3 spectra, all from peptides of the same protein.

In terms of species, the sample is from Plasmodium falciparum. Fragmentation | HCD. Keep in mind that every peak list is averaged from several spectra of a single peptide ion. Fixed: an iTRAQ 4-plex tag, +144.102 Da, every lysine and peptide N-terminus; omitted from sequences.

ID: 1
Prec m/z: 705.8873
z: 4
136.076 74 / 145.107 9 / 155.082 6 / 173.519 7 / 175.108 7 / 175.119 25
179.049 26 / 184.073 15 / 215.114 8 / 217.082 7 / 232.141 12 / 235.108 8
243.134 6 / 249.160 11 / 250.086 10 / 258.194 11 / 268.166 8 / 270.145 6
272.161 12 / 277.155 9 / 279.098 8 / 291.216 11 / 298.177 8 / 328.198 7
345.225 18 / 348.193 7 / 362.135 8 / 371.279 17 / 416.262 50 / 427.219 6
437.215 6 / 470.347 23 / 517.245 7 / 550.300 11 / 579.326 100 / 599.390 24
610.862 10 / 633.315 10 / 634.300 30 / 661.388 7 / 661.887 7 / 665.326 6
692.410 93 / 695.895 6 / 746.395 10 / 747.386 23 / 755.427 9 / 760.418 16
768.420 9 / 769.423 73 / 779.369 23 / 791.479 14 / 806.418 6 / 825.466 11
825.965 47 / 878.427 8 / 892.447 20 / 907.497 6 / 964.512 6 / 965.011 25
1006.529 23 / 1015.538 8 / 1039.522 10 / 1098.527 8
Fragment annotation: y1 at 175.119, y2 at 232.141, y3 at 345.225, y4 at 416.262, y5 at 579.326, y6 at 692.410, y7 at 791.479, b1 at 258.194, b2 at 371.279, b3 at 470.347, b4 at 599.390, b8++ at 610.862, b9++ at 661.388, b11++ at 769.423, b12++ at 825.965, b13++ at 907.497, b14++ at 965.011, b15++ at 1015.538, y2-NH3 at 215.114, y3-NH3 at 328.198, b10-H2O++ at 695.895, b11-H2O++ at 760.418, b15-H2O++ at 1006.529, internal SE at 217.082, internal FS at 235.108, internal EL at 243.134, internal LY-CO at 249.160, internal LY at 277.155, internal YD at 279.098, internal LYA at 348.193, imm(Y) at 136.076, intact tag at 145.107, b9++ isotope at 661.887
Likeliest peptide: ILVEFSDKTSELYDTVLYAIGR
Confidence in the match: 99%

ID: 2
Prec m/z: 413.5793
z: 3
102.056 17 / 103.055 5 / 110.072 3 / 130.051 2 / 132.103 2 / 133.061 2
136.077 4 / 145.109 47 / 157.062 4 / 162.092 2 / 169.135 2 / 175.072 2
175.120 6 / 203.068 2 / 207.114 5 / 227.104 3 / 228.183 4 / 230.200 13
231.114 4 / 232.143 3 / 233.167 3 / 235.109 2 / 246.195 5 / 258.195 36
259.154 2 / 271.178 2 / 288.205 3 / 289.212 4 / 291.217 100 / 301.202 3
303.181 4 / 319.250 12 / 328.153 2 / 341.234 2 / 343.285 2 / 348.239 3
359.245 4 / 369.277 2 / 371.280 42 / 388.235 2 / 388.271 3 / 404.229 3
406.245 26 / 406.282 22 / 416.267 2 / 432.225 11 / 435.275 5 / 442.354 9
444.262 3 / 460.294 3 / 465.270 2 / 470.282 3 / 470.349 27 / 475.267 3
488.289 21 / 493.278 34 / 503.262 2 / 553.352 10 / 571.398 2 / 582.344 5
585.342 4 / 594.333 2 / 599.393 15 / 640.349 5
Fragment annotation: y1 at 291.217, y2 at 406.245, y3 at 493.278, y4 at 640.349, b1 at 258.195, b2 at 371.280, b3 at 470.349, b4 at 599.393, y2-H2O at 388.235, y3-H2O at 475.267, a1 at 230.200, a2 at 343.285, a3 at 442.354, a4 at 571.398, internal SD-CO at 175.072, internal SD at 203.068, internal FS-CO at 207.114, internal FS at 235.109, imm(E) at 102.056, intact tag at 145.109
Likeliest peptide: ILVEFSDK
Confidence in the match: 99%

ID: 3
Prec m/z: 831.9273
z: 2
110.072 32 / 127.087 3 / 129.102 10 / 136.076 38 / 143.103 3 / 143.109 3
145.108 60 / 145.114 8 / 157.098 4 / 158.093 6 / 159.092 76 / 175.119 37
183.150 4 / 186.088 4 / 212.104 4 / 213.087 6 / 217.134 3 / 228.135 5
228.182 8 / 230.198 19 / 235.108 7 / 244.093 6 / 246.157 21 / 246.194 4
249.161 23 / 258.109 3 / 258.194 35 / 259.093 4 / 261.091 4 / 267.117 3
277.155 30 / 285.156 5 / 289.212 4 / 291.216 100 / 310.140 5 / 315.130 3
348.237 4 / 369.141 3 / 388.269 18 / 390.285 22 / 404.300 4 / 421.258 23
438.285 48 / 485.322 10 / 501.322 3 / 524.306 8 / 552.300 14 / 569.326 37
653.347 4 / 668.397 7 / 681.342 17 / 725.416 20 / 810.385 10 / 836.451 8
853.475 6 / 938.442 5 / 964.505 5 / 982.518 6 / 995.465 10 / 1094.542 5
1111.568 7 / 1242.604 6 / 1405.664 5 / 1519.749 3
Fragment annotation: y1 at 291.216, y2 at 438.285, y3 at 569.326, y4 at 668.397, y5 at 725.416, y6 at 853.475, y7 at 982.518, y8 at 1111.568, y9 at 1242.604, y10 at 1405.664, b1 at 258.194, b2 at 421.258, b3 at 552.300, b4 at 681.342, b5 at 810.385, b6 at 938.442, b7 at 995.465, b8 at 1094.542, y6-NH3 at 836.451, y7-H2O at 964.505, a1 at 230.198, a3 at 524.306, a4 at 653.347, internal GV-CO at 129.102, internal GV at 157.098, internal QG-CO at 158.093, internal QG at 186.088, internal EQ at 258.109, internal EE at 259.093, internal ME at 261.091, internal QGV at 285.156, internal EQG at 315.130, imm(Y) at 136.076, intact tag at 145.108
Likeliest peptide: LYMEEQGVMFK
Confidence in the match: 99%

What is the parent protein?
Thioredoxin reductase (TRXR, P61076).

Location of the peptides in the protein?
LYMEEQGVMFK (346-356), ILVEFSDK (371-378), ILVEFSDKTSELYDTVLYAIGR (371-392).

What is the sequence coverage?
Together they cover 33 out of 617 residues (5%).